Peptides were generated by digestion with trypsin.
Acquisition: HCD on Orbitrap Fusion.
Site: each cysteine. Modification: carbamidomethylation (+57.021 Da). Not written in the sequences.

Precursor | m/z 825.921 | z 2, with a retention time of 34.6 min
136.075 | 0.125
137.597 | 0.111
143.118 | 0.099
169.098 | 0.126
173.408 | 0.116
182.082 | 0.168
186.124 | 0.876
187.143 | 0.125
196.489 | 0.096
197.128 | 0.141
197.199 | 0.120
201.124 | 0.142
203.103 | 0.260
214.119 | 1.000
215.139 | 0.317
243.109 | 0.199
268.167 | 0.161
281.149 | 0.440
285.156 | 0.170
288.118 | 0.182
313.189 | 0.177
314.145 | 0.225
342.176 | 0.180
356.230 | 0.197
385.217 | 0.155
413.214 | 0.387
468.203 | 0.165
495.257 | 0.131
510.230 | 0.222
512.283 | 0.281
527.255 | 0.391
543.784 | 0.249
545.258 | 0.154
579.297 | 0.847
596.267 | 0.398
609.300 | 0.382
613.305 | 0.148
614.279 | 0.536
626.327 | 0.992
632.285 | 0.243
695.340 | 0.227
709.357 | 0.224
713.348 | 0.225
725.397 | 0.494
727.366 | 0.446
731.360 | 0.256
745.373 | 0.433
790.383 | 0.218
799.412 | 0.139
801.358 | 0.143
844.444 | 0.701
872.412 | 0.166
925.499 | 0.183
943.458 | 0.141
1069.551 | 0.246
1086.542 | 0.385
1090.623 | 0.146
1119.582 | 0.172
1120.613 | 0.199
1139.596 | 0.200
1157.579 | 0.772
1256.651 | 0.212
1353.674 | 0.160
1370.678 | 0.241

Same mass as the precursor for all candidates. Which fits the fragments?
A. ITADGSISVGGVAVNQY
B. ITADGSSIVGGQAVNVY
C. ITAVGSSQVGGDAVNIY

B - ITADGSSIVGGQAVNVY. The number of matched b and y ions is 5 for A, 11 for B and 2 for C.

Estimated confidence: very high, 99%
Peak identities: 182.082 -> y1, 281.149 -> y2, 215.139 -> b2, 545.258 -> b6, 632.285 -> b7, 745.373 -> b8, 844.444 -> b9, 1086.542 -> b12, 1157.579 -> b13, 1256.651 -> b14, 1370.678 -> b15, 790.383 -> y8-NH3, 197.128 -> b2-H2O, 268.167 -> b3-H2O, 527.255 -> b6-H2O, 614.279 -> b7-H2O, 727.366 -> b8-H2O, 1353.674 -> b15-NH3, 187.143 -> a2, 214.119 -> VGG internal, 243.109 -> GGQ internal, 285.156 -> AVN internal, 288.118 -> TAD internal, 313.189 -> VNV internal, 314.145 -> GGQA internal, 342.176 -> VGGQ internal, 413.214 -> QAVN internal, 136.075 -> immonium Y